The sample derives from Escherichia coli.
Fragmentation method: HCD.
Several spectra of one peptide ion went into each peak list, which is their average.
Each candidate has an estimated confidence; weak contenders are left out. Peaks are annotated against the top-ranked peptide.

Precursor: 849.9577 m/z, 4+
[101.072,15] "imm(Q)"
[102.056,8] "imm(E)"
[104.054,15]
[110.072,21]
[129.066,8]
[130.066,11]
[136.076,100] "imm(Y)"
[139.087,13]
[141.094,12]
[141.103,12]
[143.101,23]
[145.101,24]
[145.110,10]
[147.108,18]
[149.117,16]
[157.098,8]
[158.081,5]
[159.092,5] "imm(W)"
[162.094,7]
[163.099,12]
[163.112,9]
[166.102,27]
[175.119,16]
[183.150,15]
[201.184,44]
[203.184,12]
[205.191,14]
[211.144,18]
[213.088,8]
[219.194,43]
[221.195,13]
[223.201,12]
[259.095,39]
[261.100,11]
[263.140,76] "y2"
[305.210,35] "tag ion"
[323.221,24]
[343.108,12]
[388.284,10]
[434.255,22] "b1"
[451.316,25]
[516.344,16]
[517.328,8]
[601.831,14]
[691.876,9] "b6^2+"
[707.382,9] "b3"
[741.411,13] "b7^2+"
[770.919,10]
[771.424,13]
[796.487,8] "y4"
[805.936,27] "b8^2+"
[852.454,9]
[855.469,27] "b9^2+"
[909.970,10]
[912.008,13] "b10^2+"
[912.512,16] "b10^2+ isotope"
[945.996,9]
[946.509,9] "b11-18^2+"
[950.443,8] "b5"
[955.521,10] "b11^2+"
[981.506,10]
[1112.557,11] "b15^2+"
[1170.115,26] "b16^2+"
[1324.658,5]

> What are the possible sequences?
* [iTRAQ8plex]-ESWQDK[iTRAQ8plex]VEVLSAGADDYVTK[iTRAQ8plex]PF: 99%